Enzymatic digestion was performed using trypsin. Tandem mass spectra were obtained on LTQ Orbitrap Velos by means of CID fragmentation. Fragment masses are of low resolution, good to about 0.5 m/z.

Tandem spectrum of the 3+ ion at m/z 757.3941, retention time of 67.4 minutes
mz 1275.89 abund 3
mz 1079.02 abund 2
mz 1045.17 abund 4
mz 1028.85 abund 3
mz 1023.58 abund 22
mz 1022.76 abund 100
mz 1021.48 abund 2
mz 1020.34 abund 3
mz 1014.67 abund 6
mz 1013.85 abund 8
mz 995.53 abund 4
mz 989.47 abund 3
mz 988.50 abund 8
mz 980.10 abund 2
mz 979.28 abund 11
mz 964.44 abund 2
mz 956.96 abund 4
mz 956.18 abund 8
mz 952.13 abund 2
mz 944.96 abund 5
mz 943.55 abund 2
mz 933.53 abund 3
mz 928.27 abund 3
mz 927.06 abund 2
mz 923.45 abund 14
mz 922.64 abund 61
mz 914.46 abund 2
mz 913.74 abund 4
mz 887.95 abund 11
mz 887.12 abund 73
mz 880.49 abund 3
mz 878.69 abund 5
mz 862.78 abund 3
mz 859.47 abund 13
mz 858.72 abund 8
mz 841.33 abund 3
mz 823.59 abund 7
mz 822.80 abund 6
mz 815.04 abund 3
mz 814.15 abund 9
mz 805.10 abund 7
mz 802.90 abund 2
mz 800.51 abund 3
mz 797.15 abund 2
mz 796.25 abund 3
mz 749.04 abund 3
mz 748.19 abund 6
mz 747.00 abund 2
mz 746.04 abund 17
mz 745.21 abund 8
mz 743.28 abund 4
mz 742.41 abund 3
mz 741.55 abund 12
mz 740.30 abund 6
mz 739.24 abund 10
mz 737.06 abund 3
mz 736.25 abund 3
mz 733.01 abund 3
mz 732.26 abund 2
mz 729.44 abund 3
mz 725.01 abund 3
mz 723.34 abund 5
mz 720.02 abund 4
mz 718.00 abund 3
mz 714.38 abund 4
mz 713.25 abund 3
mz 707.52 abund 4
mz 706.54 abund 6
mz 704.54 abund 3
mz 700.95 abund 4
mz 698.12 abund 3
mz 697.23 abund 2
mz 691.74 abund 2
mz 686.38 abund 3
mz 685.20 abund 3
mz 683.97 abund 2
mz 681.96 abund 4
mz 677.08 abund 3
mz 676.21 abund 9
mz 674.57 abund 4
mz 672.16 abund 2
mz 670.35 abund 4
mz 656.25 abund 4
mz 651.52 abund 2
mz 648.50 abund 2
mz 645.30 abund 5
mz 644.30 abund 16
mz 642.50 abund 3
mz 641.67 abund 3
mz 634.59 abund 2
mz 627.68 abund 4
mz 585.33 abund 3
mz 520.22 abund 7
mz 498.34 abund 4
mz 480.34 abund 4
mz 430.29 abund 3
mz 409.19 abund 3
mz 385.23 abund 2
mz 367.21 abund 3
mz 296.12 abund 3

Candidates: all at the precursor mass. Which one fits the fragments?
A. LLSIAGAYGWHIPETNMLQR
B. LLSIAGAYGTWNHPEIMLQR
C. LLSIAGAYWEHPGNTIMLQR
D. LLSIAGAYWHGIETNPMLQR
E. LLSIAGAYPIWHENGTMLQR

Choice D (LLSIAGAYWHGIETNPMLQR). How many b and y ions does each candidate match? 16 for A, 13 for B, 13 for C, 20 for D and 12 for E.

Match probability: 99%
Ion assignments:
y18^2 1022.76
y15^2 887.12
y16^2 922.64
y5 644.30
y7 859.47
y12^2 741.55
y17^2 979.28
b15^2 or y13-H2O^2 814.15
y18-H2O^3 676.21
y8 988.50
y14^2 858.72
y5 iso1 645.30
b5 498.34
y8 iso1 989.47